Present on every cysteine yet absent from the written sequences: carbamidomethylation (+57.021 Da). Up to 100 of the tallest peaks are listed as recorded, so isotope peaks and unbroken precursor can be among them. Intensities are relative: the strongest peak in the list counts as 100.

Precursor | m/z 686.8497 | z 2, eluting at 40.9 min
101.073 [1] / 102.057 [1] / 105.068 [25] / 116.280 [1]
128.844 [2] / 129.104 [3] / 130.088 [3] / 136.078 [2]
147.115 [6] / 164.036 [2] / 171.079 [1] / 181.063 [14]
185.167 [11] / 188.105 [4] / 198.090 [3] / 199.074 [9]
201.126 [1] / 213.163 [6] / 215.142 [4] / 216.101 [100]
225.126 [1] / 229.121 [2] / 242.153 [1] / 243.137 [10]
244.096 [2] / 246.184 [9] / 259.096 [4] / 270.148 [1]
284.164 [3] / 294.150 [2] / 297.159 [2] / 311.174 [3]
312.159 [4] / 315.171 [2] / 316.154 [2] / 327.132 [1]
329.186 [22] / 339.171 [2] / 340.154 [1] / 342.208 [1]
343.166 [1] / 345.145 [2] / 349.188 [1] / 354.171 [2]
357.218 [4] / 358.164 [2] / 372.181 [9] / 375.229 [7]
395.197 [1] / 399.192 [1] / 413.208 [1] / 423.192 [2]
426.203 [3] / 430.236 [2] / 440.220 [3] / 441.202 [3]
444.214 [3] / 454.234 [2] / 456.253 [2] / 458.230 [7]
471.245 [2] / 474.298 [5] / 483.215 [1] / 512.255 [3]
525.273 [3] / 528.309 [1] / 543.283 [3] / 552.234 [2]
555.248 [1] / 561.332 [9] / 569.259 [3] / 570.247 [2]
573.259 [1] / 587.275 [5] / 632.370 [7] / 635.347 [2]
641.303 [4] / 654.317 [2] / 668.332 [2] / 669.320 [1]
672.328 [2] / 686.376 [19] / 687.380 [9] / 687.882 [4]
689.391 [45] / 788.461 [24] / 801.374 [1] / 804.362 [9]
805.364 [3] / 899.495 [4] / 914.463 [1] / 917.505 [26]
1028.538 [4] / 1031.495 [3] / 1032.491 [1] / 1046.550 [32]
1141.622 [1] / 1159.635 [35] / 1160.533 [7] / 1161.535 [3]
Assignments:
185.167: a2
804.362: y6
1160.533: y9
213.163: b2
641.303: y5
1031.495: y8
512.255: y4
1161.535: y9 13C
805.364: y6 13C
456.253: b4
136.078: imm. Y
1032.491: y8 13C
102.057: imm. E
349.188: y3
342.208: b3
Proposed sequence: IVENIYEYSSR
How sure: very likely, 90%
PTMs: none; Taxon: Carnobacterium divergens; Observed mass: 1371.685 Da; Stretches of unproven order: I1-V2, S9-R11

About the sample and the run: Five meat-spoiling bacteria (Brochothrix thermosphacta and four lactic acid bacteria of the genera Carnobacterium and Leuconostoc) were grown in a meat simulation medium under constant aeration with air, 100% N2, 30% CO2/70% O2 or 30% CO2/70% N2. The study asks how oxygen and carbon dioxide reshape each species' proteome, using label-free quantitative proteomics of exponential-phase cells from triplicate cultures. Conditions of this sample: material: bacterial cells; medium: meat simulation medium; time: exponential growth phase. Proteins were digested with trypsin. Precursors were fragmented using HCD; instrument: Q Exactive HF-X.